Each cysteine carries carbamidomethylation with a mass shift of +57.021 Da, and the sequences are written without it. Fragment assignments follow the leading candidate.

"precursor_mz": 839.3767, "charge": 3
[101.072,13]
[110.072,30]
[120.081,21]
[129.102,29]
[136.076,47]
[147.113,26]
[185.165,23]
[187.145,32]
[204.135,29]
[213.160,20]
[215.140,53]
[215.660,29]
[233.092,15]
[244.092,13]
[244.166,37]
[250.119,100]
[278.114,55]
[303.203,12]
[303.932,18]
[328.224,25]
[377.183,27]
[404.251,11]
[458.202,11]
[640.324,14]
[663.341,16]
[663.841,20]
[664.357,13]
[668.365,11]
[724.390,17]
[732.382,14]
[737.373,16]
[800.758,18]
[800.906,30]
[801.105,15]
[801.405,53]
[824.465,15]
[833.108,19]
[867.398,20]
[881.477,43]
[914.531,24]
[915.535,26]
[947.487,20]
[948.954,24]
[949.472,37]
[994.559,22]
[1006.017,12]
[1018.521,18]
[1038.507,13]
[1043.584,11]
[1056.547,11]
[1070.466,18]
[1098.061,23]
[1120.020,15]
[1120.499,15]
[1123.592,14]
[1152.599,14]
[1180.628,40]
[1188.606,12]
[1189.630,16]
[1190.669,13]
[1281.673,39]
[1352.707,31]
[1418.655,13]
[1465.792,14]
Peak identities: y1 147.11, y2 244.17, y5 640.32, y11 1418.66, y14++ 867.40, y17++ 1070.47, b2 278.11, b3 377.18, y1-H2O 129.10, a2 250.12, imm(Q) 101.07, imm(H) 110.07, imm(Y) 136.08
Candidates, best first:
1. NYVDQYSEVCVQM[+15.9949]LMHMQPK (uncertain, 60%)
2. NYVDQYSEVCVQMLM[+15.9949]HMQPK (outside chance, 30%)
Protein: Prosaposin (Psap, Q8BFQ1)
Protein positions: 242-261
Organism: Mus musculus
Neutral mass: 2515.108 Da
Another precursor seems to contribute: DRADLPTLGFTHFQPAQLTTVGK/3 at m/z 838.44, with y2 204.14, y3 303.20, y4 404.25, b4 458.20, y9 914.53

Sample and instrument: The sample under study is from Mus musculus. Sample details: genotype: wild type; health: healthy. Protease: trypsin. Instrument used: Q Exactive HF-X. Fragmentation used: HCD.